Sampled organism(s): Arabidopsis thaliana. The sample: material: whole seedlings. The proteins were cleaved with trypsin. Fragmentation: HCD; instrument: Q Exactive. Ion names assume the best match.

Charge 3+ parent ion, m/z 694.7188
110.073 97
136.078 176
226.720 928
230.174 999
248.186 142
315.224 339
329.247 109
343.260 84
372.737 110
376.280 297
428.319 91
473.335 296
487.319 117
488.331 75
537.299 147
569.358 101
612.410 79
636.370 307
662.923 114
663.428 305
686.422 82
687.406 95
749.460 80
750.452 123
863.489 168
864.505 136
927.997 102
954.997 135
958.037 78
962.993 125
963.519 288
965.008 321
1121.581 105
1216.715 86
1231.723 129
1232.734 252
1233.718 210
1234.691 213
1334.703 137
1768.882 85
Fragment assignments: y1 +K(+229.16) 376.280 | y2 +P 473.335 | y3^2 +R 315.224 | y4^2 +D 372.737 | b3 +(+229.16)-GYS 537.299 | b4 +V 636.370 | b5 +I 749.460 | b6 +N 863.489 | y3-17 612.410 | Imm-Y 136.078 | cleaved tag 230.174 | b6+i 864.505
Candidate peptides:
  (+229.16)-GYSVINVSC(+57.02)EDRPK(+229.16) (prob. 0.99)
Modified residues: a TMT 6/10/11-plex tag on the N-terminus, carbamidomethylation on C9 and a TMT 6/10/11-plex tag on K14 | Molecular formula: C84[13C]8H150N22[15N]2O28S | Theoretical neutral mass: 2081.0981 Da | Precursor error: +17.5 ppm | Bonds covered: 8 of 13 | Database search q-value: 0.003 | Species: Arabidopsis thaliana | Order taken from the database: G1-S3, V7-E10